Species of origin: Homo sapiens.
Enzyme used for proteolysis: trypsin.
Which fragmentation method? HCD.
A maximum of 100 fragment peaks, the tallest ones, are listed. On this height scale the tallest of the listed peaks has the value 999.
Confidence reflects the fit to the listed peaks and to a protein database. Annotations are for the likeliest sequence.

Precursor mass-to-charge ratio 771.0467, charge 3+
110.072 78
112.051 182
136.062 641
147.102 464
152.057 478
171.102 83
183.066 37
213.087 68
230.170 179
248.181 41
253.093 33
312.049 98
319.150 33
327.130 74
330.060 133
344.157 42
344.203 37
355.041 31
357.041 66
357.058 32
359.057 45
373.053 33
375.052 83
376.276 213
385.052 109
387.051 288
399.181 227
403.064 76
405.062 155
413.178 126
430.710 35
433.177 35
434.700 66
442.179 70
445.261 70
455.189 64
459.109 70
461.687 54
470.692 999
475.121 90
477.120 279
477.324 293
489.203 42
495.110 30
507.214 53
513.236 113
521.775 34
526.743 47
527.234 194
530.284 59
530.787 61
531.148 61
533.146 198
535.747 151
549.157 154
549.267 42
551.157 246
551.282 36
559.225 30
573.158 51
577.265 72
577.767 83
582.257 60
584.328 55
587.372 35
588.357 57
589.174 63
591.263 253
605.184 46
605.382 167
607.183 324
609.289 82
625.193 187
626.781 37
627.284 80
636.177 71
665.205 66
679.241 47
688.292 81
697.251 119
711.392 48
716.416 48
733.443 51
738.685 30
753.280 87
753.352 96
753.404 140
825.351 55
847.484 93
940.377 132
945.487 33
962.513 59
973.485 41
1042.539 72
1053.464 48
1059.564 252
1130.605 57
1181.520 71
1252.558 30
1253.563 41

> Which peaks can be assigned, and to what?
b5++ (470.692), y2 (477.324), b7++ (591.263), y7 (1059.564), y1 (376.276), b6++ (527.234), cleaved tag (230.170), y3 (605.382), b5 (940.377), b4++ (413.178), y5 (847.484), b3 (688.292), Imm-H (110.072), int(PDN) (327.130), y7-NH3 (1042.539), b7 (1181.520), b2 (445.261), int(PDNQ) (455.189), y7++ M+1 (530.787), b7-H2O++ (582.257), y7++ (530.284), y6 (962.513), y3-NH3 (588.357), y8 (1130.605), b4 (825.351), b5-H2O++ (461.687), y4 (733.443), b6 (1053.464), y4-NH3 (716.416), b8 M+1 (1253.563), b8++ (626.781), y3-H2O (587.372), y7-NH3++ (521.775), y6-NH3 (945.487), b8 (1252.558)

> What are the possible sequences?
[TMT6plex]-SQY[Phospho]HDLQAPDNQQTK[TMT6plex] (very high, 99%)

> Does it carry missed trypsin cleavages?
Count: 0.